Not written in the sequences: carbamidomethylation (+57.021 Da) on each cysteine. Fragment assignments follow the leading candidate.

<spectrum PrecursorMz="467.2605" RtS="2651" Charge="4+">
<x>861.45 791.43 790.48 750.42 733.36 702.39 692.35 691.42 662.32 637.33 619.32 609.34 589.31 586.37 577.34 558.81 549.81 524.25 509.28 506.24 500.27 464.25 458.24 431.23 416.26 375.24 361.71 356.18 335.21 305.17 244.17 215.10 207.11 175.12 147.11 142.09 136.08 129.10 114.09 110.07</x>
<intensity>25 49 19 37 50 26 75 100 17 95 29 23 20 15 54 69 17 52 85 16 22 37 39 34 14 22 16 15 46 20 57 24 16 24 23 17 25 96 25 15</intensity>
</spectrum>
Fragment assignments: imm(H) = 110.07, y1-H2O = 129.10, y1 = 147.11, y2 = 244.17, y8 2+ = 431.23, y10-H2O 2+ = 500.27, b5-H2O = 506.24, y10 2+ = 509.28, b5 = 524.25, y11-H2O 2+ = 549.81, y11 2+ = 558.81, a6 = 609.34, b6-H2O = 619.32, b6 = 637.33, y6 = 662.32, y7 = 733.36, b7 = 750.42, y8 = 861.45
Candidate: LGHTDILVGVKAEMGTPK (0.99)
PTMs: none
Error: +2.6 ppm
Explained intensity: 52%
Cleavages seen: 9 of 17
Source protein: Exosome complex component RRP42 (EXOSC7, Q15024)
Residues: 53-70
Protein's organism: Homo sapiens
Measured neutral mass: 1865.013 Da
Residues whose order the peaks leave open: L1-D5, G9-V10, E13-T16

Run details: Taxonomy: Homo sapiens. The digest was prepared with trypsin. The technique used to fragment the peptides was HCD.